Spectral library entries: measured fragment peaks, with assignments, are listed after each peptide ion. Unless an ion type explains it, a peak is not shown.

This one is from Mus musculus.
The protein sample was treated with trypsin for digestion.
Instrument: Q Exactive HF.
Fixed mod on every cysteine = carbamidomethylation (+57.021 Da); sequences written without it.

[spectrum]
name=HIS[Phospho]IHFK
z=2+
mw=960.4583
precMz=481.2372
         m/z    intensité  attribution
     120.081         84.6   immonium F
     129.102         61.4       y1-H2O
     130.086         27.0       y1-NH3
     147.113         38.3           y1
     223.155         95.0           a2
     251.151         88.4           b2
     285.134         14.0  internal HF
     285.661         12.2  b5-H3PO4^2+
     294.183         47.0           y2
     320.171         90.3     b3-H3PO4
     334.651         12.6        b5^2+
     431.241         13.5           y3
     433.257        100.0     b4-H3PO4
     570.317         63.0     b5-H3PO4
     613.346         36.1     y5-H3PO4
     726.424         64.7     y6-H3PO4
ID confidence: very high, 99%

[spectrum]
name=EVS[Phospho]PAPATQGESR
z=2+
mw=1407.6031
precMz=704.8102
         m/z    intensité  attribution
     141.102          2.7 internal PA-CO
     169.097          2.2  internal PA
     175.120          2.7           y1
     201.123          2.4           a2
     211.108          2.0       b2-H2O
     262.151          6.2           y2
     336.094          1.9 internal S[Phospho]PA
     414.203          1.9    y8-H2O^2+
     448.217          6.3           y4
     576.270          3.2           y5
     677.321          9.9           y6
     748.364          4.7           y7
     827.402          2.5       y8-H2O
     828.385          3.8       y8-NH3
     845.411        100.0           y8
     916.446         10.4           y9
    1013.498         13.9          y10
    1082.519          3.2    y11-H3PO4
ID confidence: very high, 99%

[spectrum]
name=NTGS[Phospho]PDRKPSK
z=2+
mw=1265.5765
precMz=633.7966
         m/z    intensité  attribution
     129.102         63.8       y1-H2O
     130.086          8.9       y1-NH3
     147.113         16.0           y1
     188.103         17.8           a2
     216.098         19.7           b2
     234.145          3.1           y2
     313.186          3.8       y3-H2O
     331.197         27.5           y3
     342.140          7.6     b4-H3PO4
     511.758          2.2 b10-H3PO4^2+
     615.399         15.8           y5
     710.318          5.2     b7-H3PO4
     827.475         46.1           y7
     838.417         29.1     b8-H3PO4
     953.518        100.0     y9-H3PO4
    1054.558         25.4    y10-H3PO4
ID confidence: very high, 99%

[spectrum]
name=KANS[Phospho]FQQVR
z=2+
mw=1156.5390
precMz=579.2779
         m/z    intensité  attribution
     120.081          2.3   immonium F
     175.120         32.2           y1
     182.129          4.2       b2-H2O
     183.113          4.7       b2-NH3
     200.139          5.9           b2
     274.189          5.9           y2
     383.201          4.0     b4-H3PO4
     402.246          4.3           y3
     677.369         27.6           y5
     746.393         32.6     y6-H3PO4
     860.442         52.1     y7-H3PO4
     931.474        100.0     y8-H3PO4
ID confidence: very high, 99%

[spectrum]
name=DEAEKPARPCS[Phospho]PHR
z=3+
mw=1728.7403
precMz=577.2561
         m/z    intensité  attribution
     173.092          4.6 internal EA-CO
     175.119         44.9           y1
     201.087          3.5  internal EA
     217.082         48.1           a2
     245.077         63.5           b2
     316.114         15.6           b3
     325.200          4.0 internal PAR
     409.230         33.6           y3
     579.253         16.5        y9^2+
     643.301          5.2       y10^2+
     735.336          4.9     y6-H3PO4
    1059.529        100.0     y9-H3PO4
    1187.620         45.8    y10-H3PO4
    1316.658         58.9    y11-H3PO4
    1387.692         20.8    y12-H3PO4
ID confidence: very high, 99%